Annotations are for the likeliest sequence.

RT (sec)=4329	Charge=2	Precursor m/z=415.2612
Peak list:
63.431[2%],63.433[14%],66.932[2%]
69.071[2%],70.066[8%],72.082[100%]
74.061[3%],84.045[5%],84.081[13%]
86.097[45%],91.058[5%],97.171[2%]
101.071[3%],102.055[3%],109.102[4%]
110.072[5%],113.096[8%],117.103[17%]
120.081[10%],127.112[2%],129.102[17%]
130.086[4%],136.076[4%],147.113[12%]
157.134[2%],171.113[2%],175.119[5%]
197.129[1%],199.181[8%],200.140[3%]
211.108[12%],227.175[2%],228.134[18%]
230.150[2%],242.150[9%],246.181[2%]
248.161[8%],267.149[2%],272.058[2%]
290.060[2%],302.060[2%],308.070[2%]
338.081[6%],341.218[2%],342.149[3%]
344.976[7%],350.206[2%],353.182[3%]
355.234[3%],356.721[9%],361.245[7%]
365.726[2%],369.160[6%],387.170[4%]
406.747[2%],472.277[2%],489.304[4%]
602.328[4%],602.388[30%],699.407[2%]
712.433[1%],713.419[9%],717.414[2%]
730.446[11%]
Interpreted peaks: V immonium (72.082), T immonium (74.061), Q-NH3 immonium (84.045), K-NH3 immonium (84.081), L/I immonium (86.097), Q immonium (101.071), y1-H2O (129.102), y1-NH3 (130.086), y1 (147.113), a2 (200.140), b2-NH3 (211.108), b2 (228.134), y2-H2O (230.150), internal QL (242.150), y2 (248.161), b3 (341.218), internal LQI (355.234), y6-H2O²⁺ (356.721), y3 (361.245), y6²⁺ (365.726), prec-NH3²⁺ (406.747), y4-NH3 (472.277), y4 (489.304), y5 (602.388), y6-H2O (712.433), y6-NH3 (713.419), y6 (730.446)
Suggested sequence: VQLQITK
Certainty: high
PTMs: none; Calculated monoisotopic mass: 828.5069 Da; Mass error: +1.1 ppm; Intensity explained: 68%; Backbone bonds with an ion: 6 of 6; Organism: Drosophila melanogaster

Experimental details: Source organism: Drosophila melanogaster. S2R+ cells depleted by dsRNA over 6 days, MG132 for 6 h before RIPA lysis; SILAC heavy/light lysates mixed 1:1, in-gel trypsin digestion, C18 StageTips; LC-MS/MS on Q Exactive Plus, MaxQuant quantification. Sample conditions: strain: S2R+; material: cells; genotype: control knockdown (lacZ dsRNA). Digestion was done with trypsin. Instrument = Q Exactive Plus; fragmentation = HCD.